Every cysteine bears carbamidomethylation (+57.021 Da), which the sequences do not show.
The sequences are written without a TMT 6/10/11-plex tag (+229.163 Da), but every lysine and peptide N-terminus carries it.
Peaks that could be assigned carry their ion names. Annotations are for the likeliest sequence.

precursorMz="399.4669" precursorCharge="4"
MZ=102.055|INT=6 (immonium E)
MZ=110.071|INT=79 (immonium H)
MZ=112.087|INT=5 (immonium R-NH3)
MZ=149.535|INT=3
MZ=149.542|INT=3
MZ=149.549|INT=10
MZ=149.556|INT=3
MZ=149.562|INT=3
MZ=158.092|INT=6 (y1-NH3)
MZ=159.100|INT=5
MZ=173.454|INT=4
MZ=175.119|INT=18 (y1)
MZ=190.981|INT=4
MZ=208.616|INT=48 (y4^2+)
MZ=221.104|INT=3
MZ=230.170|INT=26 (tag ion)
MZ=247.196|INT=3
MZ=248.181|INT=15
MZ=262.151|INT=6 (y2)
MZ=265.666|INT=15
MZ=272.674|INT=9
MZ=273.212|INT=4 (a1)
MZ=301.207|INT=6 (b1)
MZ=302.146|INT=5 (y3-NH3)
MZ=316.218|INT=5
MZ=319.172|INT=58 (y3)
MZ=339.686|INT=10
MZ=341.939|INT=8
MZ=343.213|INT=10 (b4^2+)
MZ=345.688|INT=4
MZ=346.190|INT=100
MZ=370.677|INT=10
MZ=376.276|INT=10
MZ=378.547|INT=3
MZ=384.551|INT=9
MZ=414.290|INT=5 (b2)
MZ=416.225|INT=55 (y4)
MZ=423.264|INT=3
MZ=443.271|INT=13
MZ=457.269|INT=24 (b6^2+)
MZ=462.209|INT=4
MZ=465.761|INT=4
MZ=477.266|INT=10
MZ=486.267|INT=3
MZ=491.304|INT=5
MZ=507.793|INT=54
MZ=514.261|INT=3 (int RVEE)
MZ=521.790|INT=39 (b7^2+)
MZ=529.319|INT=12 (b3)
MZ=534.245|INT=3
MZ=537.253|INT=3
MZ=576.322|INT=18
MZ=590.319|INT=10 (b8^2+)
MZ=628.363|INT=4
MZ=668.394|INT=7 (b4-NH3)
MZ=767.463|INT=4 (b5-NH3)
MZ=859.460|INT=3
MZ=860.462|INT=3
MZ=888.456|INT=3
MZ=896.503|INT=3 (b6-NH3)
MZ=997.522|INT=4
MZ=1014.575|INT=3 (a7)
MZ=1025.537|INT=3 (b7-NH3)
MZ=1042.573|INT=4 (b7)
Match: ALDRVEEHPGSR, 0.99
Mods: only the fixed ones; Precursor error: -2.6 ppm; Explained intensity: 54%; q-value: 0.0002; Protein match: UBX domain-containing protein 11 (UBXN11, Q5T124); Species: Homo sapiens; Neutral mass: 1593.838 Da; Residues whose order the peaks leave open: V5-E6

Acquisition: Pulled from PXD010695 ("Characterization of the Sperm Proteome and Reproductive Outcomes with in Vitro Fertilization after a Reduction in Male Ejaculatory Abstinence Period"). The sample was prepared from Homo sapiens. The sample: material: sperm from semen; clinical group: normal. Proteolysis was carried out with trypsin. Fragmentation by HCD; spectra measured on Orbitrap Fusion.